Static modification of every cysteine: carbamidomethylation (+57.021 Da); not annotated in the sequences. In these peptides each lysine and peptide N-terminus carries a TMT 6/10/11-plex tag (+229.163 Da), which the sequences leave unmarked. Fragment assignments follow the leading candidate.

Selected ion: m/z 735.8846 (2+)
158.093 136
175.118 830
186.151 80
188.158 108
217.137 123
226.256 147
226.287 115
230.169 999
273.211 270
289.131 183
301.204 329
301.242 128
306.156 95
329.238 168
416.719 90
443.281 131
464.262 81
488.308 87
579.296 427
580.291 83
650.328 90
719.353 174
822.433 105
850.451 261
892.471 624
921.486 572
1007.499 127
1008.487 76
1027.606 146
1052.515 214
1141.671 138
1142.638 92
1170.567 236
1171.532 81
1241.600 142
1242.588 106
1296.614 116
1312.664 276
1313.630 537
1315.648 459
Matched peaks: 158.093 = y1-17, 175.118 = y1, 230.169 = cleaved tag, 273.211 = a1, 289.131 = y2-17, 301.204 = b1, 306.156 = y2, 464.262 = b2, 579.296 = b3, 650.328 = b4, 719.353 = b5-18, 850.451 = b6, 892.471 = y8, 921.486 = b7, 1007.499 = y9, 1052.515 = b8, 1170.567 = y10
Match: AYDASLAMLMR
Estimated probability: 0.99
Calculated mass: 1469.7573 Da
Error: -1.8 ppm
Backbone bonds with an ion: 9 of 10
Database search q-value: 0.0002
From protein: Translation initiation factor eIF2B subunit gamma (EIF2B3, Q9NR50)
Residues: 123-133
Species: Homo sapiens

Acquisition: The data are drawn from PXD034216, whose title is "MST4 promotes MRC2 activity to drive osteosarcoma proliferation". Source species: Homo sapiens. Conditions of this sample: strain: SaOS-2; material: osteosarcoma cells; tmt mix: MST4 overexpression and empty vector control, three replicates each. Protease: trypsin. Acquisition details: instrument Orbitrap Fusion, fragmentation HCD.